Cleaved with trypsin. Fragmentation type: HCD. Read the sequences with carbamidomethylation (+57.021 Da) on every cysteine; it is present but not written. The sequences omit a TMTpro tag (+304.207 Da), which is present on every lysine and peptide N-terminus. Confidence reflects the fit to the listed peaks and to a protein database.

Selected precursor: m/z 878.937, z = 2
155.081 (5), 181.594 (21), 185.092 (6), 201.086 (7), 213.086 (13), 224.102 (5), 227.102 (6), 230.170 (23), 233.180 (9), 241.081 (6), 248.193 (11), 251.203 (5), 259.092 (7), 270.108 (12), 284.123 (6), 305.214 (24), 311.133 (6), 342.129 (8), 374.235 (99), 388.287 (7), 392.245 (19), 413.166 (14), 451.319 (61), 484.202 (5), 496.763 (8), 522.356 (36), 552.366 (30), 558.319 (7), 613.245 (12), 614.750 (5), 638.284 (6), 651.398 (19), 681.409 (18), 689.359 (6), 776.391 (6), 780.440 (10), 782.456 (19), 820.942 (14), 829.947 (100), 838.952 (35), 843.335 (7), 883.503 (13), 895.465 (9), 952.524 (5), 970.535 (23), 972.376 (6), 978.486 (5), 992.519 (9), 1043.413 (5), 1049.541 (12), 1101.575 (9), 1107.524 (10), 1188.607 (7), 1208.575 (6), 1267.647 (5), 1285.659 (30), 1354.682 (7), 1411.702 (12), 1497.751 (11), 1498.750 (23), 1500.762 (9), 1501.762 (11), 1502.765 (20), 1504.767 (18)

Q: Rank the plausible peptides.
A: S(ph)PSMSTTETK (firm)

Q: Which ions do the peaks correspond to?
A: 305.214 = cleaved tag; 451.319 = y1; 552.366 = y2; 558.319 = b3-H3PO4; 638.284 = b3-H2O; 681.409 = y3; 689.359 = b4-H3PO4; 776.391 = b5-H3PO4; 782.456 = y4; 829.947 = precursor-H3PO4²⁺; 883.503 = y5; 952.524 = y6-H2O; 970.535 = y6; 978.486 = b7-H3PO4; 1101.575 = y7; 1107.524 = b8-H3PO4; 1188.607 = y8; 1208.575 = b9-H3PO4; 1267.647 = y9-H2O; 1285.659 = y9